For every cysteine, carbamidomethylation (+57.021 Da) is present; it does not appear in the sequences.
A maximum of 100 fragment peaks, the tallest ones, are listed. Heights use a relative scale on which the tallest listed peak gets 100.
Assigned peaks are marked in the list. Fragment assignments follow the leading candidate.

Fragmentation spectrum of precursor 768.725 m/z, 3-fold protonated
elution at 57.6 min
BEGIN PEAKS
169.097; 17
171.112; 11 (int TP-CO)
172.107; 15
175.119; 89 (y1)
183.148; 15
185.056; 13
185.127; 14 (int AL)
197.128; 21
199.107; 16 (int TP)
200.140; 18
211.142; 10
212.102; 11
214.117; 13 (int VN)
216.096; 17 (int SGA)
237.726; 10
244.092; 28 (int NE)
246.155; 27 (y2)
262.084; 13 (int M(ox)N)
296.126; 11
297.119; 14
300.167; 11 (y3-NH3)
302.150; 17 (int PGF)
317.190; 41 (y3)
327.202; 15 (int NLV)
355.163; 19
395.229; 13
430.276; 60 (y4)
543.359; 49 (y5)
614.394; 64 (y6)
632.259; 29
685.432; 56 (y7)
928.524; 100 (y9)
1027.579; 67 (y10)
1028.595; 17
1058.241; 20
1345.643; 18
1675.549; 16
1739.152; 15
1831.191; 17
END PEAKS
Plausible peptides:
1. GTPGFSGADLM(ox)NLVNEAALLAAR [60%]
2. GTP(ox)GFSGADLMNLVNEAALLAAR [25%]
Localization is not certain.

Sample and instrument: The sample: organism: bioreactor microbial community (Methylocystis, Pseudoxanthomonas, Meiothermus); treatment: methane with selenate as electron acceptor. The digest was prepared with trypsin. The mass spectrometer used was Q Exactive Plus, with HCD as the fragmentation method.